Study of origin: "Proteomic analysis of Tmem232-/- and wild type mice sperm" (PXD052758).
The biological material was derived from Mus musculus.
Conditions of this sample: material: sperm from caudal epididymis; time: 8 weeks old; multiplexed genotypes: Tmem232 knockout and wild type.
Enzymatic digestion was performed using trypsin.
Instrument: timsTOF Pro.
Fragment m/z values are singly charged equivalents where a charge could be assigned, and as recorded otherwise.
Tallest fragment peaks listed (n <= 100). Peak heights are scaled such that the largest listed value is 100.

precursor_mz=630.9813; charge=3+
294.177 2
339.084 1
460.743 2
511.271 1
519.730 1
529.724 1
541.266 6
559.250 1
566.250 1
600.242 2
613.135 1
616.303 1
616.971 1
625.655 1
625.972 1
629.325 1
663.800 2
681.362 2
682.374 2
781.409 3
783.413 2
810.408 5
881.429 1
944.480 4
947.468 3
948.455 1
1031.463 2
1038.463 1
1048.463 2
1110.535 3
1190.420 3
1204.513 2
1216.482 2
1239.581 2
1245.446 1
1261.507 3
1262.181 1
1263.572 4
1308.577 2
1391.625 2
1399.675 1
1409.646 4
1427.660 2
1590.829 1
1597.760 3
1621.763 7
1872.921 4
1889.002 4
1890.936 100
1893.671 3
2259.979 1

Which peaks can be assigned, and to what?
y2+ at 294.177; y7+ at 781.409; y8+ at 944.480; y9++ at 541.266; y14+ at 1621.763; b6+ at 681.362; b7+ at 810.408; b8+ at 947.468; b9+ at 1110.535; b10+ at 1239.581; b11++ at 663.800; b12+ at 1427.660; b14+ at 1597.760; b11-H2O+ at 1308.577; b12-H2O+ at 1409.646; precursor+ at 1890.936

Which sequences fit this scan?
1. IRPGEQEHYESTIGFK	0.99

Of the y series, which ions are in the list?
y2, y7, y8, y9 and y14.